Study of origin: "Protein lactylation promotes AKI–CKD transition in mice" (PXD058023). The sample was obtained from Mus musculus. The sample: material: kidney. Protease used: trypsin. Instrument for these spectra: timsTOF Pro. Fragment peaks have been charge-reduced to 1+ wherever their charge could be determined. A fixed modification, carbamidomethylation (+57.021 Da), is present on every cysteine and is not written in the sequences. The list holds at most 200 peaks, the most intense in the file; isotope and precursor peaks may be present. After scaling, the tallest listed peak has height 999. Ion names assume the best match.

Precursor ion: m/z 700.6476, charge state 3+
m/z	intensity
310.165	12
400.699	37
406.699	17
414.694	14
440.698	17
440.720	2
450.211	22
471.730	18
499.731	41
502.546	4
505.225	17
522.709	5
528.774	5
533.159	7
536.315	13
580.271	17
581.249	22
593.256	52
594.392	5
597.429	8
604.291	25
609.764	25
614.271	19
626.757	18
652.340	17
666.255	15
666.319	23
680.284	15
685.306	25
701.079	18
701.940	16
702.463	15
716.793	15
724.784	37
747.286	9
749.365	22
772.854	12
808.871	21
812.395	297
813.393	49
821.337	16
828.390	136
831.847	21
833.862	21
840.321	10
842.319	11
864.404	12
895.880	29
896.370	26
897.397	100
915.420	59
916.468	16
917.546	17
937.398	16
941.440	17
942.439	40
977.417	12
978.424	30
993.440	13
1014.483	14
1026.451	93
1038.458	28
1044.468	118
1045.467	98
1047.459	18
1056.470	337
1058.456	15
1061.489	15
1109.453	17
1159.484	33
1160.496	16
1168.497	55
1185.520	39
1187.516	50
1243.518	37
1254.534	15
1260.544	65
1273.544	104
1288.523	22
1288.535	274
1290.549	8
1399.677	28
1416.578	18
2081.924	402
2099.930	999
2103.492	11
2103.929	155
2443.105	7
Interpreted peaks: 406.70 -> y5^2, 414.69 -> b7^2, 593.26 -> y8^2, 724.78 -> b12^2, 812.40 -> y5, 813.39 -> y5+i, 828.39 -> b7, 831.85 -> b13^2, 895.88 -> b14^2, 897.40 -> b8-H2O, 915.42 -> b8, 937.40 -> y14^2, 941.44 -> y6, 977.42 -> b15^2, 1026.45 -> b9-H2O, 1038.46 -> y7-H2O, 1044.47 -> b9, 1045.47 -> b9+i, 1056.47 -> y7, 1159.48 -> b10, 1160.50 -> b10+i, 1168.50 -> y8-NH3, 1185.52 -> y8, 1254.53 -> y9-H2O, 1260.54 -> a11, 1288.54 -> b11, 2099.93 -> parent
Call: IIHEDGYSEDECK[hydroxyisobutyryl]QYK (fairly high)
Elemental formula: C90H134N22O34S
Precursor mass error: +2.7 ppm
Share of listed intensity explained: 64%
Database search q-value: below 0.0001
Observed mass: 2098.921 Da